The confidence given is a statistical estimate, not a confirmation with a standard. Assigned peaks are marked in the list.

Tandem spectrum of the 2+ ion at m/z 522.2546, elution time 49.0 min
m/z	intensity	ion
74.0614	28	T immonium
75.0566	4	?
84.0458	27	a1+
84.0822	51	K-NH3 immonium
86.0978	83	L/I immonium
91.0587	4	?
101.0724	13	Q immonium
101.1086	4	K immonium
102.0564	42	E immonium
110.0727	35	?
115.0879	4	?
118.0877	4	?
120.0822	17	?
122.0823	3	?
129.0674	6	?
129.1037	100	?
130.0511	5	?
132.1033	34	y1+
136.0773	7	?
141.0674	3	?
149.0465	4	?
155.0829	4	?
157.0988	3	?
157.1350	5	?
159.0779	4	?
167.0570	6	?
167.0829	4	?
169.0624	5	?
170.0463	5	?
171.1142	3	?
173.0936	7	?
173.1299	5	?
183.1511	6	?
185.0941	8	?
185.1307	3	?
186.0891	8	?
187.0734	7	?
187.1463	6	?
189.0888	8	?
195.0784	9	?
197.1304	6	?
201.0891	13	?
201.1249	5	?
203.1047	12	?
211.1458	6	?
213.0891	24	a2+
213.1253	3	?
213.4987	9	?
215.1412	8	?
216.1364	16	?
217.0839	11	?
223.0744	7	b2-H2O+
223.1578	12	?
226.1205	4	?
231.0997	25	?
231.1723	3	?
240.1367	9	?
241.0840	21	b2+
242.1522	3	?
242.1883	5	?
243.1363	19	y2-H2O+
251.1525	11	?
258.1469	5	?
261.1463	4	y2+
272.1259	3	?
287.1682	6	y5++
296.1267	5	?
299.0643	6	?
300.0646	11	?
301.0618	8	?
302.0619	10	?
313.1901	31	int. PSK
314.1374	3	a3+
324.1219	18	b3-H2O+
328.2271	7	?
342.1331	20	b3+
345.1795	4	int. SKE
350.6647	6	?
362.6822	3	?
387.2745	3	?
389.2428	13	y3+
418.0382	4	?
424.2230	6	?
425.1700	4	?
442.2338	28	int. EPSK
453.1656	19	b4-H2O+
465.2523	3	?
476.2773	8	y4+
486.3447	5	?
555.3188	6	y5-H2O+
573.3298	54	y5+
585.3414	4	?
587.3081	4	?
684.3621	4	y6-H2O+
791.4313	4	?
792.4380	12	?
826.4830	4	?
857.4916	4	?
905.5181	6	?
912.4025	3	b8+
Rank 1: [Gln->pyro-Glu]-QETEPSKEL
Conf.: confident
Monoisotopic mass: 1042.4819 Da | Precursor error: +12.2 ppm | Cleavages seen: 7 of 8 | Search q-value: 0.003 | From protein: Cell cycle progression protein 1 (CCPG1, Q9ULG6)

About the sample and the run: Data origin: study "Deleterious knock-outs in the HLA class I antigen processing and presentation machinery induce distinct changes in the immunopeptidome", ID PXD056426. The sample material stems from Homo sapiens. Experimental condition: strain: HAP1; material: cultured cells; extract: HLA class I immunopeptides (W6/32 immunoprecipitation). Measurement was carried out with no protease digestion. MS instrument: Q Exactive HF | fragmentation: HCD.